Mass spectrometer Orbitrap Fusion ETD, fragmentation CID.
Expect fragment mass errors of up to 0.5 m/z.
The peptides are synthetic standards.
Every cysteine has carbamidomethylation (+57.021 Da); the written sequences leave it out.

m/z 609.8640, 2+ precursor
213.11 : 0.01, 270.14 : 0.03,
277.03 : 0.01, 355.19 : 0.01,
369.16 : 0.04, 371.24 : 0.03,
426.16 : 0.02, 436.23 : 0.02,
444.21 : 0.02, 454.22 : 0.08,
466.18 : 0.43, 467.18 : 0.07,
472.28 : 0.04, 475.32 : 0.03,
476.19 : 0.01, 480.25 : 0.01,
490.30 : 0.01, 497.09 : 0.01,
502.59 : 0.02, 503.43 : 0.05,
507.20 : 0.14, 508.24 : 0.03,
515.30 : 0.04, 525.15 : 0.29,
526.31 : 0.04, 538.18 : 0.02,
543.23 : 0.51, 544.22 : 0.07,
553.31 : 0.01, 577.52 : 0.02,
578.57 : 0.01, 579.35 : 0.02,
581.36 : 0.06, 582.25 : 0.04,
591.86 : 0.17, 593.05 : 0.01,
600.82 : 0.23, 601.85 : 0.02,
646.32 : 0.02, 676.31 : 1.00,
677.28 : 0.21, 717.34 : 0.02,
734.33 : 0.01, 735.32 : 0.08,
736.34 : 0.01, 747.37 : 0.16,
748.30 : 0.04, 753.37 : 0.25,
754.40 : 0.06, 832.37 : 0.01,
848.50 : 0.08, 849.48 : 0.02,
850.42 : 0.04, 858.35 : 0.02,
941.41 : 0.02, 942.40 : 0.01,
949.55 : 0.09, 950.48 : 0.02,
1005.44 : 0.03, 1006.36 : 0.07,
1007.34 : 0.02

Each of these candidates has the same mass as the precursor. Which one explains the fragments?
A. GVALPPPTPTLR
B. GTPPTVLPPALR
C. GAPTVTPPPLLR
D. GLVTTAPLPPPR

(D)
Matches among the b and y ions: 1 for A, 3 for B, 3 for C and 16 for D.

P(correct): 0.99
Peak labels:
m/z 270.14: b3
m/z 369.16: y3
m/z 371.24: b4
m/z 454.22: b5-H2O
m/z 466.18: y4
m/z 467.18: y4 13C
m/z 472.28: b5
m/z 475.32: y9++
m/z 515.30: a6
m/z 525.15: b6-H2O or y10++
m/z 543.23: b6
m/z 544.22: b6 13C
m/z 579.35: y5
m/z 581.36: y11++
m/z 600.82: precursor-H2O++
m/z 676.31: y6
m/z 677.28: y6 13C
m/z 735.32: b8-H2O
m/z 736.34: b8-H2O 13C
m/z 747.37: y7
m/z 748.30: y7 13C
m/z 753.37: b8
m/z 754.40: b8 13C
m/z 848.50: y8
m/z 849.48: y8 13C
m/z 850.42: b9
m/z 949.55: y9
m/z 950.48: y9 13C